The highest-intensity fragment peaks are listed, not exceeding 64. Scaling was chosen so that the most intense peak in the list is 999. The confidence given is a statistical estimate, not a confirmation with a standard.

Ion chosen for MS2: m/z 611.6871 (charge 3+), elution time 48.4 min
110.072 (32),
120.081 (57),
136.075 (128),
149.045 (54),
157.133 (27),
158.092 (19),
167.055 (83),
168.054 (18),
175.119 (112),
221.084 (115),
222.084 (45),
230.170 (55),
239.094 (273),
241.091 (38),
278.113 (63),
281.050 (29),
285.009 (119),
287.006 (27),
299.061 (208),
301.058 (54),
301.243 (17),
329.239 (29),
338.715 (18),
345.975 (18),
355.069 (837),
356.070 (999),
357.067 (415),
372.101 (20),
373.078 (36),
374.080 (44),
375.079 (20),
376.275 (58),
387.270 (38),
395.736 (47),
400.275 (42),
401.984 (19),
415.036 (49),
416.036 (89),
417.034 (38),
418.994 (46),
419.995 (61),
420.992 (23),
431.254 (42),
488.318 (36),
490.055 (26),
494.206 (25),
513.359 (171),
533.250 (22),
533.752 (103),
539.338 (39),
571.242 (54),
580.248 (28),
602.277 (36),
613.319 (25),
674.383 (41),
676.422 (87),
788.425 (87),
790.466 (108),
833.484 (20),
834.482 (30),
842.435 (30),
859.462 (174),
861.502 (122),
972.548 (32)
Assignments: y1 (175.12), y3 (387.27), y4 (488.32), y6 (674.38), y7 (788.43), y8 (859.46), y9 (972.55), b1 (329.24), b2 (400.28), b3 (513.36), b4 (676.42), b5 (790.47), b6 (861.50), y1-NH3 (158.09), y8-NH3 (842.44), a1 (301.24), imm. Y (136.08), cleaved tag (230.17)
Rank 1: [+229.1629]-VAIYNAIANGETVLR, firm, 99%
Elemental formula: C79[13C]4H138N21[15N]O24 | Monoisotopic mass: 1832.0359 Da | Error: +2.0 ppm | Intensity explained: 23% | Cleavages seen: 12 of 14 | Protein: Cytidine deaminase (DQK91_14575, A0A6P1ZG99) | Species: Oceanidesulfovibrio marinus | Measured neutral mass: 1832.039 Da

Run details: The specimen is from Oceanidesulfovibrio marinus. Experimental condition: run type: fraction series; strain: CS1; material: cells. The protein sample was treated with trypsin for digestion. The instrument was Q Exactive Plus, and the fragmentation method was HCD.